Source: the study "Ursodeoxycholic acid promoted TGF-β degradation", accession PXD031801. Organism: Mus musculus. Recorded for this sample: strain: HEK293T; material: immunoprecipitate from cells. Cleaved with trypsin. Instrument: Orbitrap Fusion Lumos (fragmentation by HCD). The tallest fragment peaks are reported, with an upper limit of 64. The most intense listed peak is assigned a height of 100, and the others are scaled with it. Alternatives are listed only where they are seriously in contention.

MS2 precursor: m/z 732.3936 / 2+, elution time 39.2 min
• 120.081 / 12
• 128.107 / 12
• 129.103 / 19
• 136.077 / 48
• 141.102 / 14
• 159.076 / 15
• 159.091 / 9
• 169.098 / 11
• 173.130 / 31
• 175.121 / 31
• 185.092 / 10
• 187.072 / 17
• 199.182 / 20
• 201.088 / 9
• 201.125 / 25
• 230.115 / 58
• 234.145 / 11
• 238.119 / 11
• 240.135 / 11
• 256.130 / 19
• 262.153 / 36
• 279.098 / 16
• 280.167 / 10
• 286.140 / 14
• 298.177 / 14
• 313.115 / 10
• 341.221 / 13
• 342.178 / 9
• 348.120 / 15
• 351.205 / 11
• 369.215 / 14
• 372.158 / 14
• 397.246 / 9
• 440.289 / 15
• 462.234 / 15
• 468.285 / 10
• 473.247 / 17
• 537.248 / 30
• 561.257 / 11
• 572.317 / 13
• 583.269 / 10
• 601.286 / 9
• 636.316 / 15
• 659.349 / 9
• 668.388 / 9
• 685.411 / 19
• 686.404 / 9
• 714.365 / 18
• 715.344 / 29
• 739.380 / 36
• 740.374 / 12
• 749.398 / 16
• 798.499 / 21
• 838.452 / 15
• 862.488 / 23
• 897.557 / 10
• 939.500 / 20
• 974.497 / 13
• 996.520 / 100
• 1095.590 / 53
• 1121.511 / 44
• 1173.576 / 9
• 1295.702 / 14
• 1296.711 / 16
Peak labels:
- y1 +R, 175.121
- y7, 739.380
- y8 +V, 838.452
- y9 +T, 939.500
- y10 +G, 996.520
- y11 +V, 1095.590
- y13 +SL, 1295.702
- b2 +AP, 169.098
- b3 +S, 256.130
- b4 +L, 369.215
- b5 +V, 468.285
- b3-H2O, 238.119
- b4-H2O, 351.205
- a2, 141.102
- a4, 341.221
- a5, 440.289
- int. PSL-H2O, 280.167
- int. PSL, 298.177
- int. PSLV, 397.246
- imm F, 120.081
- y13 iso1, 1296.711
Sequence: APSLVGTVGSVSSFR, probability 99%
Mods: none
Chemical formula: C64H106N18O21
Calculated monoisotopic mass: 1462.7780 Da
Precursor mass error: -3.6 ppm
Cleavages seen: 8 of 14
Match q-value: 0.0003
Observed mass: 1462.773 Da
Stretches of unproven order: A1-P2, G9-F14
Likely also present: SDIGEVILVGGM[Oxidation]TR (2+, m/z 731.88): y5 537.248, b6 601.286, y6 636.316, y8 862.488